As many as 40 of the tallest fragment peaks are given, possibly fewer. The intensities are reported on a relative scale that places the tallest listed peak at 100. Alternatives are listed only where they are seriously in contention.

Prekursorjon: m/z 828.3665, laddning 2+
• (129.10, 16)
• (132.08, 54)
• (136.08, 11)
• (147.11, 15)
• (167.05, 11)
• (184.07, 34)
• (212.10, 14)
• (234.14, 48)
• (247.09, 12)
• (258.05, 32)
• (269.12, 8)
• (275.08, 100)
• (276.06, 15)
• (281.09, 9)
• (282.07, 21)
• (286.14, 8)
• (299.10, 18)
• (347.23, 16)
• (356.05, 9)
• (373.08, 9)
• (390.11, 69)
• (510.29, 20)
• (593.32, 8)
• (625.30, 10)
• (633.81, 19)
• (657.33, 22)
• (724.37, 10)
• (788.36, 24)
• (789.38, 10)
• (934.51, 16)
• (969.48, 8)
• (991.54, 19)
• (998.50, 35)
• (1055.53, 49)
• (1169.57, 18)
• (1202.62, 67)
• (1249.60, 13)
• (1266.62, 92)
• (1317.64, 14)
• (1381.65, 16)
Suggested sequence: NC(cam)DPNGPLMM(ox)YISK (prob. 95%)
Formula: C69H110N18O23S3; Calculated monoisotopic mass: 1654.7153 Da; Error: +1.9 ppm; Share of listed intensity explained: 78%; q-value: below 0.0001; Measured neutral mass: 1654.718 Da; Order taken from the database: N1-C2, P7-L8
Annotated peaks:
129.10 y1-H2O
136.08 immonium Y
147.11 y1
212.10 int. PN
234.14 y2
247.09 a2
258.05 b2-NH3
269.12 int. PNG
275.08 b2
347.23 y3
373.08 b3-NH3
390.11 b3
510.29 y4
625.30 y11-NH3++
633.81 y11++
657.33 y5
724.37 y6-CH4SO
788.36 y6
934.51 y8-CH4SO
998.50 y8
1055.53 y9
1169.57 y10
1202.62 y11-CH4SO
1249.60 y11-NH3
1266.62 y11
1317.64 y12-CH4SO
1381.65 y12

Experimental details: The biological material was derived from Nasonia vitripennis. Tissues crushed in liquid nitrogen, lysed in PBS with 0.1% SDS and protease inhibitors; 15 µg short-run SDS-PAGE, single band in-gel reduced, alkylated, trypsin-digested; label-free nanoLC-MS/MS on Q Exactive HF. Enzyme: trypsin. Which instrument? Q Exactive HF.